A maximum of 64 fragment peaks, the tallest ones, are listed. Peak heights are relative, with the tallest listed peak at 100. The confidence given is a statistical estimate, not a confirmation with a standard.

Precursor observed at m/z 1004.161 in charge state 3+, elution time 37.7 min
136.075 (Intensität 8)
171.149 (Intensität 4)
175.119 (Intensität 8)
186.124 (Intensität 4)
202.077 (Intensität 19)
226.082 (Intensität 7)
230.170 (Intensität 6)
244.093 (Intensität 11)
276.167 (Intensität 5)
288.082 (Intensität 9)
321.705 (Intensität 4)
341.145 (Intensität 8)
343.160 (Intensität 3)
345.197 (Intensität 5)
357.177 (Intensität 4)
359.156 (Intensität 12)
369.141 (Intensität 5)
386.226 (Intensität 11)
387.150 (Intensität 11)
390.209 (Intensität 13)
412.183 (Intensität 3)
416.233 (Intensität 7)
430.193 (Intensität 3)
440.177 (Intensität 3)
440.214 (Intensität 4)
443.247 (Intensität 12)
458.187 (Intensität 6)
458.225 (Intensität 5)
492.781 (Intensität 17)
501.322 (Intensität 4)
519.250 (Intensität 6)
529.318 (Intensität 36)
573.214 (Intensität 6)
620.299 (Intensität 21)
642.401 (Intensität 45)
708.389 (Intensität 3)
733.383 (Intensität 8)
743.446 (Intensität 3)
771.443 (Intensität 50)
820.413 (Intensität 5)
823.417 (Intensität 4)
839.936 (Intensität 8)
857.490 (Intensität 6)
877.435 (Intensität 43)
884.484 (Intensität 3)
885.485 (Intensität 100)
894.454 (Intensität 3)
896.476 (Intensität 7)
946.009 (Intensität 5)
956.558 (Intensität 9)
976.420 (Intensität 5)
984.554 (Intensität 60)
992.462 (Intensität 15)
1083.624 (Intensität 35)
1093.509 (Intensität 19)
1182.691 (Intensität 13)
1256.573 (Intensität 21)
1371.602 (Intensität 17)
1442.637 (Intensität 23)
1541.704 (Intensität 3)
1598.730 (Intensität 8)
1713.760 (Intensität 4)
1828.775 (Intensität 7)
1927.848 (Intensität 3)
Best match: (+229.16)-DALLENVVVN(+0.98)N(+0.98)GVADYTDGSITENTR
Assignment confidence: 0.99
Alternative assignments: -
Calculated monoisotopic mass: 3009.4618 Da
Intensity explained: 81%
Precursor neutral mass: 3009.461 Da
Order not fixed by the main ion series: none
Peak assignments: imm(Y) = 136.08, y1 = 175.12, int(EN-H2O) = 226.08, intact tag = 230.17, int(EN) = 244.09, y2 = 276.17, int(N(+0.98)N(+0.98)G) = 288.08, int(ENV) = 343.16, b1 = 345.20, int(LEN) = 357.18, int(VN(+0.98)N(+0.98)G) = 387.15, y3 = 390.21, b2 = 416.23, int(ITEN) = 458.23, a3 = 501.32, y4 = 519.25, b3 = 529.32, y5 = 620.30, b4 = 642.40, y6 = 733.38, a5 = 743.45, b5 = 771.44, y7 = 820.41, a6 = 857.49, y8 = 877.44, b6 = 885.49, a7 = 956.56, b7 = 984.55, y9 = 992.46, b8 = 1083.62, y10 = 1093.51, b9 = 1182.69, y11 = 1256.57, y12 = 1371.60, y13 = 1442.64, y14 = 1541.70, y15 = 1598.73, y16 = 1713.76, y17 = 1828.78, y18 = 1927.85

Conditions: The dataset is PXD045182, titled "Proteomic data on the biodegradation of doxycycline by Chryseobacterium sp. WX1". The sample was sourced from Chryseobacterium sp. P567. Sample details: strain: WX1; material: cells; time: 24 h; medium: doxycycline degradation medium. The protease here was trypsin. Run on Orbitrap Exploris 480, fragmented with HCD.